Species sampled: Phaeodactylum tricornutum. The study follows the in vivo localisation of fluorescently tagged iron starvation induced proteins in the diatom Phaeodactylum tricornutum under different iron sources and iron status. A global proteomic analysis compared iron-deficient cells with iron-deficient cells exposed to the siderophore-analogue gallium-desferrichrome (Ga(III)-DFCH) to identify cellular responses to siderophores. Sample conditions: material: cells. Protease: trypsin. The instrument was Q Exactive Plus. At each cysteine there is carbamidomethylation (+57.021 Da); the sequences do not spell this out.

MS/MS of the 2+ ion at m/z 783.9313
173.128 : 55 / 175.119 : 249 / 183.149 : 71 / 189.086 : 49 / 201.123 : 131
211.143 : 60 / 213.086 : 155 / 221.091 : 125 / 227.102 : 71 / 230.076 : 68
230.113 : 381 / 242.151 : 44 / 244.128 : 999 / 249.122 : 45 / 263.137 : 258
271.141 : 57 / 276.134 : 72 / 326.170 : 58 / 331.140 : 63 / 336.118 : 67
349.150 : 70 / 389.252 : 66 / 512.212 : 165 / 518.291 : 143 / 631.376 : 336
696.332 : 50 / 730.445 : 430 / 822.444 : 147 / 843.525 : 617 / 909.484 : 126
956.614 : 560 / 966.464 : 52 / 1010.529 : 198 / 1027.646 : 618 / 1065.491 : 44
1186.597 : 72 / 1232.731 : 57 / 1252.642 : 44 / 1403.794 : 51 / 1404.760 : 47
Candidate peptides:
1. YGDGFALLVLELTR: very strong, 99%
Calculated monoisotopic mass: 1565.8453 Da | Error: +1.7 ppm | Matched intensity: 49% | Bonds covered: 11 of 13 | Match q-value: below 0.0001 | Protein's organism: Phaeodactylum tricornutum | Measured neutral mass: 1565.848 Da
Annotation: y9 at 1027.646, y7 at 843.525, y8 at 956.614, y6 at 730.445, y5 at 631.376, y1 at 175.119, y4 at 518.291, b2 at 221.091, internal GFA at 276.134, internal GDG at 230.076, b3 at 336.118, y3 at 389.252, y13 at 1403.794